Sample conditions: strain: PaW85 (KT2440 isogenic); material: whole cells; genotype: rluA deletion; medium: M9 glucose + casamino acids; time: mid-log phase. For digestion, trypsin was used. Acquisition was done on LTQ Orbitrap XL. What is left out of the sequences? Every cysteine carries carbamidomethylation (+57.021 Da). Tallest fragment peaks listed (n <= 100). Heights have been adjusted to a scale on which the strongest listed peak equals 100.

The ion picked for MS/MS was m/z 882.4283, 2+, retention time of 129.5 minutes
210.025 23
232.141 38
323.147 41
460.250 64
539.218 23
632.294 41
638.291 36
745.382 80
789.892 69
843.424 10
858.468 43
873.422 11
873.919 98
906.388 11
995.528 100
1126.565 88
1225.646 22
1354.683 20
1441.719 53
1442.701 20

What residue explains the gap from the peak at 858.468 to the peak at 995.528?
The spacing comes out at 137.060. That corresponds to histidine (H), residue mass 137.059.

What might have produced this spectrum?
ANHSEVMHIIGDVEGR - 0.99

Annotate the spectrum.
995.528: y_9
873.919: precursor-NH3²⁺
1126.565: y_10
745.382: y_7
789.892: y_14²⁺
460.250: y_4
1441.719: y_13
858.468: y_8
323.147: b_3
632.294: y_6
232.141: y_2
638.291: b_6
539.218: b_5
1225.646: y_11
1354.683: y_12
873.422: precursor-H2O²⁺
906.388: b_8

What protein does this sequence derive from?
Ribose-phosphate pyrophosphokinase (prs, Q88PX6), residues 198 to 213.

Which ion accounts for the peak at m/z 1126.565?
The signal at m/z 1126.565 is annotated y_10: the last 10 residues (MHIIGDVEGR), charge 1+.